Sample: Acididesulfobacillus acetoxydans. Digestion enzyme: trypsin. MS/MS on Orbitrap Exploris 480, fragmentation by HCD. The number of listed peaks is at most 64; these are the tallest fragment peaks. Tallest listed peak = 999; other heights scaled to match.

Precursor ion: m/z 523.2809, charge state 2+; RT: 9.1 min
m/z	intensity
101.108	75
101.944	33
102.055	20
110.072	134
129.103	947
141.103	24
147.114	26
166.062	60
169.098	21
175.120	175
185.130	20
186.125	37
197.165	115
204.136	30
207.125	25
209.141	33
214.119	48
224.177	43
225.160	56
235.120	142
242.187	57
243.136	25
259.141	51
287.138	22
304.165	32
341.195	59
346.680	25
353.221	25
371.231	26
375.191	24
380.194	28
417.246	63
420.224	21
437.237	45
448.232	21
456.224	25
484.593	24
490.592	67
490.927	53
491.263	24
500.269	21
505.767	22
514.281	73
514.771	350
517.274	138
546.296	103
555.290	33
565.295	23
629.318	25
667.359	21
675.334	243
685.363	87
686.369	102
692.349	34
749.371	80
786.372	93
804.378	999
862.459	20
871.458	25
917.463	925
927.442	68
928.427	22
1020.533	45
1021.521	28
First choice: KLEEEIER (confidence 99%)
Monoisotopic mass: 1044.5451 Da
Matched intensity: 54%
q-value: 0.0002
Taxon: Acididesulfobacillus acetoxydans
Neutral mass: 1044.547 Da
Residues whose order the peaks leave open: none
Fragment matches: 175.120 y1+; 304.165 y2+; 417.246 y3+; 546.296 y4+; 675.334 y5+; 804.378 y6+; 917.463 y7+; 242.187 b2+; 371.231 b3+; 500.269 b4+; 629.318 b5+; 287.138 y2-NH3+; 786.372 y6-H2O+; 224.177 b2-H2O+; 225.160 b2-NH3+; 353.221 b3-H2O+; 101.108 a1+; 514.281 prec-H2O++; 514.771 prec-NH3++; 243.136 internal-LE; 102.055 immonium E